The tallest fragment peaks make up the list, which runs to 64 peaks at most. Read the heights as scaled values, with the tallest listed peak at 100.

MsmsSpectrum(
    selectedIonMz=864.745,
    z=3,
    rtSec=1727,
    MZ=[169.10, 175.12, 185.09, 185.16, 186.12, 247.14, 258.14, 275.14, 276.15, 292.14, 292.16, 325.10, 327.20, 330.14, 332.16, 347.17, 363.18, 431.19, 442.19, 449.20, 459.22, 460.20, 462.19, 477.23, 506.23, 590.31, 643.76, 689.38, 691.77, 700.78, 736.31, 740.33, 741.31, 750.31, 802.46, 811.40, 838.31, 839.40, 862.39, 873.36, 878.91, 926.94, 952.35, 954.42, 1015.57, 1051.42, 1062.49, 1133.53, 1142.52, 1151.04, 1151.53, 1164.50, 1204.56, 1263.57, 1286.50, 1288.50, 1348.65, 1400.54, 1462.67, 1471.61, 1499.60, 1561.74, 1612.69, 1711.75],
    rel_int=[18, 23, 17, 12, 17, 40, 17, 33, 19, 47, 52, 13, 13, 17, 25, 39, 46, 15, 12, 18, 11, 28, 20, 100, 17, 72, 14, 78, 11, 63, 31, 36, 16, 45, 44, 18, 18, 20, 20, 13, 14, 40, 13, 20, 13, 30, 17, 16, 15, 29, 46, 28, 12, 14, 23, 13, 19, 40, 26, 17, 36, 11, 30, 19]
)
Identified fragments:
276.15: y(2)+
363.18: y(3)+
477.23: y(4)+
590.31: y(5)+
689.38: y(6)+
802.46: y(7)+
1015.57: y(9)+
1462.67: y(13)+
1561.74: y(14)+
926.94: y(16)++
1151.04: y(20)++
292.16: b(2)+
258.14: y(2)-H2O+
460.20: y(4)-NH3+
1142.52: y(20)-NH3++
275.14: b(2)-NH3+
459.22: b(4)-NH3+
327.20: NVI internal
449.20: PSYT internal
506.23: PH[+57.0215]VD internal
740.33: PSYTPH[+57.0215] internal
1151.53: y(20)++ M+1
Leading candidate: YKPSYTPH[+57.0215]VDC[+57.0215]GDNVIVINSEK
Conf.: 75%
Competing matches: none

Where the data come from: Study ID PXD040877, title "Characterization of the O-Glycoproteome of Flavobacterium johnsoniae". The sample was sourced from Flavobacterium johnsoniae UW101. The study characterises the O-glycoproteome of the gliding Bacteroidota bacterium Flavobacterium johnsoniae, identifying glycosylation sites and the major glycan structure. Cells were fractionated into membrane (cell envelope), soluble and culture fluid fractions. Each fraction was separated by SDS-PAGE into 12 bands and analysed. Sample details: strain: UW101; material: soluble fraction; extract: SDS-PAGE gel bands, trypsin digest. The peptides come from proteins digested with trypsin. Spectra were acquired on Orbitrap Fusion Lumos.